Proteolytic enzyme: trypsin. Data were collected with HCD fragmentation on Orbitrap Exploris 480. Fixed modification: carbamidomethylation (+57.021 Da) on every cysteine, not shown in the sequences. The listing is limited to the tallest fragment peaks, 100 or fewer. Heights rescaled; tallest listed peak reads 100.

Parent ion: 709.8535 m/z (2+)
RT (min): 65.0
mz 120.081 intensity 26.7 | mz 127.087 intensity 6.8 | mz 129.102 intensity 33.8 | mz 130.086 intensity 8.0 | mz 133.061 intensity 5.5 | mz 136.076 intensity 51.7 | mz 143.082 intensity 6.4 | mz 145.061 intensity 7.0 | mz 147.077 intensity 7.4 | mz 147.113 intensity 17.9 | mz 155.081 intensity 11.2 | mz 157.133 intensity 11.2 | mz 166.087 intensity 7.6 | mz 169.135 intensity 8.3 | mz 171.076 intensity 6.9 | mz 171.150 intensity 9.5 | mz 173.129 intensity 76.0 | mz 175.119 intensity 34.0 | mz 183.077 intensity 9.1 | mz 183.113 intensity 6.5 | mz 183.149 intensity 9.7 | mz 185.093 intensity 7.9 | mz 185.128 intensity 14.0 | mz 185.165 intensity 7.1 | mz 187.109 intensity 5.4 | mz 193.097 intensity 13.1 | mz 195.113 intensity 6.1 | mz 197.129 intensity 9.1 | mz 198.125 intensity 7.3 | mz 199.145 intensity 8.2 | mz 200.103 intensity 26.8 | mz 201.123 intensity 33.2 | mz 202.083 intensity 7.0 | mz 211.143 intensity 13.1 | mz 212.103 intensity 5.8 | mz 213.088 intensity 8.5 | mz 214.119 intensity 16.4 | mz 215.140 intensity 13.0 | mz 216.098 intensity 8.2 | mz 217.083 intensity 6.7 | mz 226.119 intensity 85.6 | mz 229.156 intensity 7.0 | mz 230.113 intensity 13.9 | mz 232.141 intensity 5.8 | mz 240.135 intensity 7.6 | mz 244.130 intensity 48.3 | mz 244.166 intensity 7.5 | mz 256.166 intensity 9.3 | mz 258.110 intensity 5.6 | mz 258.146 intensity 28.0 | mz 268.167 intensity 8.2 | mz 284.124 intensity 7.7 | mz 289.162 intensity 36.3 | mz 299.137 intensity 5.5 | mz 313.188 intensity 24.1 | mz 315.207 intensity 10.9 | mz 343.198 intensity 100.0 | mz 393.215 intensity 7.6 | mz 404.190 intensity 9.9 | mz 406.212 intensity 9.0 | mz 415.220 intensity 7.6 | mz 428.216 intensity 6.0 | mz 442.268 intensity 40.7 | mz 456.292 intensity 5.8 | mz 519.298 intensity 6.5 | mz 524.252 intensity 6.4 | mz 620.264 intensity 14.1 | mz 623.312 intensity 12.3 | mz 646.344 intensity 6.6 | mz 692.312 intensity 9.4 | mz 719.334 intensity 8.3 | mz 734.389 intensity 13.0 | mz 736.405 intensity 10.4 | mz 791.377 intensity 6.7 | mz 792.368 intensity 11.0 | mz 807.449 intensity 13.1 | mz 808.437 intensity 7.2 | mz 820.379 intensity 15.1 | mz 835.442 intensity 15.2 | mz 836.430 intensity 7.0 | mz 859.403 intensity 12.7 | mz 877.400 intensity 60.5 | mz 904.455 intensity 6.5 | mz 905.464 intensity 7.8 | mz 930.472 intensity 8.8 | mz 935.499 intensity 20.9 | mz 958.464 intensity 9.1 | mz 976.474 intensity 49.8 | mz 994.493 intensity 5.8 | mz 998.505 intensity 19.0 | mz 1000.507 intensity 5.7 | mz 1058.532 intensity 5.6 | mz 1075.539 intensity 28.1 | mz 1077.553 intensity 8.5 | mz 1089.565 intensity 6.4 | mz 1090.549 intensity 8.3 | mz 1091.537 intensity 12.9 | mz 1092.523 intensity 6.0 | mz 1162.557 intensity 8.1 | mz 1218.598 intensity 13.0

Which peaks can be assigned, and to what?
147.113: y1
406.212: y3
519.298: y4
734.389: y6
835.442: y7
998.505: y8
1218.598: y10
201.123: b2
258.146: b3
129.102: y1-H2O
130.086: y1-NH3
183.113: b2-H2O
240.135: b3-H2O
173.129: a2
136.076: imm. Y

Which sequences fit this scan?
SLGYYTSQIMQK, 99%

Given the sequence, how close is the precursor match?
Against the calculated m/z of 709.8529, the error is +0.9 ppm.

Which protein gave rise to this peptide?
Something about silencing protein 10 (SAS10, A0ABP0AJM6, Sporothrix eucalyptigena), residues 466 to 477.

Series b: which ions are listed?
b2 and b3.

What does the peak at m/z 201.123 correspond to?
m/z 201.123 is assigned as b2, that is, the first 2 residues (SL), charge 1+.